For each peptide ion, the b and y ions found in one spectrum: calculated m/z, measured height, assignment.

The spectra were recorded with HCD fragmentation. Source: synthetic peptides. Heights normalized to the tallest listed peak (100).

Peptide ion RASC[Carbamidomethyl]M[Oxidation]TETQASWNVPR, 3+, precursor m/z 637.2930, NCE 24
- 175.1190 | 6.34 (y1)
- 272.1717 | 75.15 (y2)
- 311.6254 | 5.28 (b5²⁺)
- 336.1848 | 7.15 (y5²⁺)
- 362.1493 | 8.62 (b6²⁺)
- 371.2401 | 15.67 (y3)
- 379.7008 | 6.48 (y6²⁺)
- 426.6706 | 17.00 (b7²⁺)
- 475.2082 | 7.65 (b4)
- 477.1944 | 32.71 (b8²⁺)
- 479.2487 | 6.05 (y8²⁺)
- 485.2831 | 43.36 (y4)
- 529.7725 | 10.58 (y9²⁺)
- 541.2237 | 14.84 (b9²⁺)
- 576.7422 | 49.27 (b10²⁺)
- 620.2582 | 21.36 (b11²⁺)
- 622.2436 | 13.33 (b5)
- 671.3624 | 49.02 (y5)
- 723.2913 | 18.31 (b6)
- 758.3944 | 100.00 (y6)
- 770.3194 | 13.33 (b13²⁺)
- 819.8536 | 29.27 (b14²⁺)
- 829.4315 | 75.15 (y7)
- 852.3339 | 46.63 (b7)
- 953.3815 | 17.15 (b8)
- 957.4901 | 29.49 (y8)
- 1058.5377 | 25.22 (y9)
- 1081.4401 | 12.84 (b9)
- 1152.4772 | 8.47 (b10)
- 1239.5093 | 8.31 (b11)

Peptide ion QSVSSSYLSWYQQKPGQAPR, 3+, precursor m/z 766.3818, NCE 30
- 175.1190 | 12.88 (y1)
- 216.0979 | 16.83 (b2)
- 272.1717 | 9.88 (y2)
- 313.1745 | 3.86 (y6²⁺)
- 315.1663 | 9.50 (b3)
- 343.2088 | 7.81 (y3)
- 505.2805 | 7.36 (y9²⁺)
- 528.2889 | 5.05 (y5)
- 586.8122 | 22.27 (y10²⁺)
- 625.3416 | 100.00 (y6)
- 679.8518 | 18.38 (y11²⁺)
- 723.3679 | 38.23 (y12²⁺)
- 753.4366 | 12.62 (y7)
- 779.9099 | 39.60 (y13²⁺)
- 861.4415 | 17.74 (y14²⁺)
- 881.4952 | 14.22 (y8)
- 885.4283 | 8.03 (b15²⁺)
- 904.9576 | 28.78 (y15²⁺)
- 948.4736 | 33.50 (y16²⁺)
- 991.9896 | 43.97 (y17²⁺)
- 1009.5538 | 10.12 (y9)
- 1041.5238 | 21.29 (y18²⁺)
- 1172.6171 | 14.34 (y10)
- 1358.6964 | 8.98 (y11)

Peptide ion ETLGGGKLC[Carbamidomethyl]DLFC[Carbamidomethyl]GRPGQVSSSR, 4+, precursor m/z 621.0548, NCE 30
- 175.1190 | 5.74 (y1)
- 231.0975 | 11.62 (b2)
- 436.2150 | 3.98 (y4)
- 446.5508 | 2.99 (y12³⁺)
- 515.7731 | 18.85 (y10²⁺)
- 595.7884 | 52.54 (y11²⁺)
- 669.3226 | 54.69 (y12²⁺)
- 675.3315 | 4.44 (y18³⁺)
- 694.3387 | 19.49 (y19³⁺)
- 713.3458 | 100.00 (y20³⁺)
- 725.8646 | 16.13 (y13²⁺)
- 751.0405 | 44.38 (y21³⁺)
- 783.3781 | 12.38 (y14²⁺)
- 784.7231 | 4.98 (y22³⁺)
- 817.4163 | 6.88 (y8)
- 863.3934 | 20.50 (y15²⁺)
- 919.9354 | 18.32 (y16²⁺)